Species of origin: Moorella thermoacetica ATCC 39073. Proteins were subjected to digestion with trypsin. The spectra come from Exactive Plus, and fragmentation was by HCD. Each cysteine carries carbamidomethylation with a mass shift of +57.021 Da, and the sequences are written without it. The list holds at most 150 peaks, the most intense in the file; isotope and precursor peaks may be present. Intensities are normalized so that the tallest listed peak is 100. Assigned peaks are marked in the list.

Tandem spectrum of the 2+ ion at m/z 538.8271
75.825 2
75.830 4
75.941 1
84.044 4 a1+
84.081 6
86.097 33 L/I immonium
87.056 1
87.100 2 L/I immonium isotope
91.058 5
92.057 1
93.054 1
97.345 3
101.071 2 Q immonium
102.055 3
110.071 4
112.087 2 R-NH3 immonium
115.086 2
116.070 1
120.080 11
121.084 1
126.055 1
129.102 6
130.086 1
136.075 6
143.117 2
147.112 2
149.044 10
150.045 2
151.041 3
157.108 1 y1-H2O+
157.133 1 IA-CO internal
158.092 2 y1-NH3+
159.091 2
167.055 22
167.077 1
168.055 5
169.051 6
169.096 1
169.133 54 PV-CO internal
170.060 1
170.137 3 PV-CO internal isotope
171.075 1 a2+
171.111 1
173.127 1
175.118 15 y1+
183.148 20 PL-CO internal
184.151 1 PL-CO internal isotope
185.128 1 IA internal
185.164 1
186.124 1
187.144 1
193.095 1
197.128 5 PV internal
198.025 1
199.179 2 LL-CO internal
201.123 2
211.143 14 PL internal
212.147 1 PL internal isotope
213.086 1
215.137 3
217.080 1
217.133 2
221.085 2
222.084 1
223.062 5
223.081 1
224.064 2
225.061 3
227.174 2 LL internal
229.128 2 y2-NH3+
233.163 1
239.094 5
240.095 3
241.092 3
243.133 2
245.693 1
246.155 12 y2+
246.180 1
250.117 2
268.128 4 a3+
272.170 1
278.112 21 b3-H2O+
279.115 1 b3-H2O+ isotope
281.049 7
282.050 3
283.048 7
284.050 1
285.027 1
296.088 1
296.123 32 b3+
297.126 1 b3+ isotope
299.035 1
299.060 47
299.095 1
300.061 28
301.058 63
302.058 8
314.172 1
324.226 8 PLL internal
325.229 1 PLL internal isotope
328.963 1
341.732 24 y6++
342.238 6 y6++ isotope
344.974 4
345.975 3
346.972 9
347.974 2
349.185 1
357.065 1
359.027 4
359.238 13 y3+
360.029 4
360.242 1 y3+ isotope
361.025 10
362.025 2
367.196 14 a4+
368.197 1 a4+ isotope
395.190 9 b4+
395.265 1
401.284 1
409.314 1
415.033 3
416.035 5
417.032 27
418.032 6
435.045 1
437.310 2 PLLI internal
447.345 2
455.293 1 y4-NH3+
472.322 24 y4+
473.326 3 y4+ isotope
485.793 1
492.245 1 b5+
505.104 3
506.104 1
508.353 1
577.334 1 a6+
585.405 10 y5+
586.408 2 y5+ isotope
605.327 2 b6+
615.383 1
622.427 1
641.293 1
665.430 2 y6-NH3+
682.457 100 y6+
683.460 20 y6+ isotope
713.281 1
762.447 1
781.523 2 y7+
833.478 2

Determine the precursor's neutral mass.
Using (m/z − 1.00728) × 2, the mass is 1075.640 Da.

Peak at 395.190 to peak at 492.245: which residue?
A difference of 97.055 is observed; it matches proline (P), residue mass 97.053.

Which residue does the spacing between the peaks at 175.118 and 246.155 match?
Gap 71.037: alanine (A), residue mass 71.037.

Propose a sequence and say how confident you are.
[-17.0265]-QSPVPLLIAR
Certainty: very high, 99%

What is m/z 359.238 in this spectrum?
mz=359.238; ion=y3+; description=the last 3 residues (IAR), charge 1+

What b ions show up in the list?
b3, b4, b5 and b6.

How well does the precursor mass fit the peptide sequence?
Taking 538.8268 as the calculated m/z, the error equals +0.6 ppm.

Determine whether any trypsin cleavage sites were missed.
No missed sites.